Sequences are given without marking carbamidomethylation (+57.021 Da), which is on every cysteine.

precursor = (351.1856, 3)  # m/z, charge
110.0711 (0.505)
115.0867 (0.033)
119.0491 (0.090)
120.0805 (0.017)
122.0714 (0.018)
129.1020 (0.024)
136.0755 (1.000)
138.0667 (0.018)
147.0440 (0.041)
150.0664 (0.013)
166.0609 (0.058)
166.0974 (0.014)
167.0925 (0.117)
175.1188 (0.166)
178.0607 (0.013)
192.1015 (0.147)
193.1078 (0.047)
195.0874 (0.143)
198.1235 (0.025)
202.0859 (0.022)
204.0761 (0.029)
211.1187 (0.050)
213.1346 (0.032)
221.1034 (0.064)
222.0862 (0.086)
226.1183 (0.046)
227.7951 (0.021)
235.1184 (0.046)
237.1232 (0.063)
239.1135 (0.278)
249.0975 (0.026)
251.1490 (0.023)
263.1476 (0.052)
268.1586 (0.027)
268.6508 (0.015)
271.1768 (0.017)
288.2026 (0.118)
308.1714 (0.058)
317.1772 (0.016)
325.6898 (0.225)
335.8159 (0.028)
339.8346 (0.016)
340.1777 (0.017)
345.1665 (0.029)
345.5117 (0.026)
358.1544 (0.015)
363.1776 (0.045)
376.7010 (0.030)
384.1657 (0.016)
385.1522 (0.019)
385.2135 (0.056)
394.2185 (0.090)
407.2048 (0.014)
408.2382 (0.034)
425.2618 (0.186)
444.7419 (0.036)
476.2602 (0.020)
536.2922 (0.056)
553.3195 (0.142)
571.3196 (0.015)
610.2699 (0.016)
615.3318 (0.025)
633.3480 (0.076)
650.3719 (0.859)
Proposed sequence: YTHPQHIR
Confidence: almost certain
Alternatives: none in contention
Modifications: none
Elemental formula: C47H70N16O12
Calculated monoisotopic mass: 1050.5359 Da
Error: -0.9 ppm
Cleavages seen: 7 of 7
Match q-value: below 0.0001
Precursor neutral mass: 1050.535 Da
Peak labels: imm H at 110.0711, imm Y at 136.0755, y1 at 175.1188, int(PQ-CO) at 198.1235, int(TH-CO) at 211.1187, y3^2 at 213.1346, int(TH-H2O) at 221.1034, int(PQ) at 226.1183, int(HP) at 235.1184, a2 at 237.1232, int(TH) at 239.1135, int(HI) at 251.1490, y6^3 at 263.1476, y4-NH3^2 at 268.6508, y2-NH3 at 271.1768, y2 at 288.2026, y5-NH3^2 at 317.1772, y5^2 at 325.6898, parent-NH3^3 at 345.5117, int(HPQ) at 363.1776, b3-H2O at 384.1657, y6^2 at 394.2185, y3-NH3 at 408.2382, y3 at 425.2618, y7^2 at 444.7419, int(PQHI) at 476.2602, y4-NH3 at 536.2922, y4 at 553.3195, y5-NH3 at 633.3480, y5 at 650.3719

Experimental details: Sample: Mus musculus. The protease used was trypsin. Acquisition: HCD on Orbitrap Exploris 480.